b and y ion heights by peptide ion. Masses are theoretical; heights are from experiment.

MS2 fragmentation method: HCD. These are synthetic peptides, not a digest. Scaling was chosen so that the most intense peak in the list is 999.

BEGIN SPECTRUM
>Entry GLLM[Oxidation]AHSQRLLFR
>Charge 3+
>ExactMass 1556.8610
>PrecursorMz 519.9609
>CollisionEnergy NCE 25
质荷比|相对强度|归属
171.113|235|b2
175.119|74|y1
284.197|115|b3
416.761|20|y6++
431.232|39|b4
460.277|207|y7++
502.269|32|b5
528.807|376|y8++
564.325|466|y9++
637.843|876|y10++
639.328|80|b6
694.385|999|y11++
END SPECTRUM

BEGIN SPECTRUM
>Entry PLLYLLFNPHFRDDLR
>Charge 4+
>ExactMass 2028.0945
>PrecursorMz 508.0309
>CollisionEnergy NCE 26
质荷比|相对强度|归属
175.119|20|y1
211.144|313|b2
288.203|363|y2
324.228|134|b3
352.518|171|y8+++
390.532|55|y9+++
403.230|27|y3
411.217|54|y6++
439.555|97|y10+++
477.249|81|y11+++
479.746|64|y7++
487.292|271|b4
514.944|32|y12+++
528.273|770|y8++
569.298|86|y13+++
581.307|34|b14+++
585.294|472|y9++
600.376|383|b5
606.993|93|y14+++
644.688|31|y15+++
658.828|999|y10++
713.460|235|b6
715.370|350|y11++
771.912|273|y12++
853.444|132|y13++
860.528|47|b7
END SPECTRUM

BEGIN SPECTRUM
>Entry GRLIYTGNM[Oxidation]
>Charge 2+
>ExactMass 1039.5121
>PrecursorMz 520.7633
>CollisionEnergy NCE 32
质荷比|相对强度|归属
166.053|999|y1
214.130|112|b2
280.096|273|y2
327.214|123|b3
337.118|110|y3
352.708|49|b6++
438.165|152|y4
440.298|690|b4
601.229|64|y5
603.361|809|b5
704.409|469|b6
761.430|559|b7
875.473|821|b8
END SPECTRUM